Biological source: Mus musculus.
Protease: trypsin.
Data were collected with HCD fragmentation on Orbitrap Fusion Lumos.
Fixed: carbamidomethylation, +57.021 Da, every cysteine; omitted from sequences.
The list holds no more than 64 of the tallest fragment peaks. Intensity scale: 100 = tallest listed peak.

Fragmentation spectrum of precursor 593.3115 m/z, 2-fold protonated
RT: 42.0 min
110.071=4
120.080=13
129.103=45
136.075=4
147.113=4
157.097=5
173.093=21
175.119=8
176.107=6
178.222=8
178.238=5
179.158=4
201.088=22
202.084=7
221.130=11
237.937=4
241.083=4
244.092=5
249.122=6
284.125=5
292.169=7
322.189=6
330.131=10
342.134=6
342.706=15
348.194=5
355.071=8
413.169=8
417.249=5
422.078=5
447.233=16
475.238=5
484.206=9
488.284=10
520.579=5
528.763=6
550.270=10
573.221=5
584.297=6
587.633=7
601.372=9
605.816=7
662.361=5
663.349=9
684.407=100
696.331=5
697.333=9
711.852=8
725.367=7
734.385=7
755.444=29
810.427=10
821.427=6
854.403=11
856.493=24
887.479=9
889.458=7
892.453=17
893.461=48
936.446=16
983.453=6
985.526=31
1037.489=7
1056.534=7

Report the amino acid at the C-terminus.
R, that is, arginine.

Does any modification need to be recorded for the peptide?
Nope.

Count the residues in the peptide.
Residues: 11.

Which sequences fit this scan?
- AEETAPAVLER (99%)

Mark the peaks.
y6 = 684.407; y9 = 985.526; y7 = 755.444; y8 = 856.493; b2 = 201.088; a2 = 173.093; y6 2+ = 342.706; b3 = 330.131; b5-H2O = 484.206; y1 = 175.119; b4-H2O = 413.169; y3 = 417.249

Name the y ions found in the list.
y1, y3, y6, y7, y8 and y9.

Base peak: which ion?
m/z 684.407 is labelled y6, which refers to the last 6 residues (PAVLER), charge 1+.